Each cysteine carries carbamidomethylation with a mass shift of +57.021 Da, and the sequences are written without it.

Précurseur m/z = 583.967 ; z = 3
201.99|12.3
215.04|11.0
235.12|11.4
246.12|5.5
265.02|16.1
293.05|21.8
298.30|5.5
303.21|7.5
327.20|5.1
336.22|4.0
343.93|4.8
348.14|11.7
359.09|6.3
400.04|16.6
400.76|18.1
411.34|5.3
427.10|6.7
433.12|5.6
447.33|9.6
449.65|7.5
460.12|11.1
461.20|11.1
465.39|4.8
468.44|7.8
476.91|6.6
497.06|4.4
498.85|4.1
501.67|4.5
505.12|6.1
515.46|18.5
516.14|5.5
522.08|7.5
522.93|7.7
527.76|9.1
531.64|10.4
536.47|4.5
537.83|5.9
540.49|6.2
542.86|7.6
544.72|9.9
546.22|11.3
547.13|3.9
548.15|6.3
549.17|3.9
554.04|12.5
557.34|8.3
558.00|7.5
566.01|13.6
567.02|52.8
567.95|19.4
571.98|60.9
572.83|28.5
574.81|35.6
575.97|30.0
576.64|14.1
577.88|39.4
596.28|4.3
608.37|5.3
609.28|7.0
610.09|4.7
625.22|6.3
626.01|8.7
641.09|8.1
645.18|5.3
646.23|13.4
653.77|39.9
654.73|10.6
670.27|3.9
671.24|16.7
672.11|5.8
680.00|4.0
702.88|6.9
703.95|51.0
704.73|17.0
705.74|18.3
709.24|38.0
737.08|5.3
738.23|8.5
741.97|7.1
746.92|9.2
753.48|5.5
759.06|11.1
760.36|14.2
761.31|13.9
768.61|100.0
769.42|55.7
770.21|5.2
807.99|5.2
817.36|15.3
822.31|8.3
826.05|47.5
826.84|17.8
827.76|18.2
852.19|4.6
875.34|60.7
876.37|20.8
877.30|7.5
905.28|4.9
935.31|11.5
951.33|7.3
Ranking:
1. VDETYIMVKPDGVQR - very high
Modifications: none | Molecular formula: C76H124N20O25S | Matched intensity: 30% | Bond coverage: 10 of 14 | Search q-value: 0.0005 | Order taken from the database: M7-V8, P10-D11, G12-V13, Q14-R15
Peak annotations:
- b(2), 215.04
- y(2), 303.21
- y(9)++, 515.46
- y(5)-NH3, 557.34
- y(10)++, 571.98
- parent-H2O+++, 577.88
- b(5), 608.37
- b(11)++, 646.23
- y(11)++, 653.77
- y(6), 671.24
- y(6) 13C, 672.11
- y(12)++, 703.95
- y(13)++, 768.61
- y(14)++, 826.05
- b(8), 951.33

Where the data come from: Protein cleavage by trypsin. Fragment ions were generated by CID. Fragment m/z values are accurate only to about 0.5.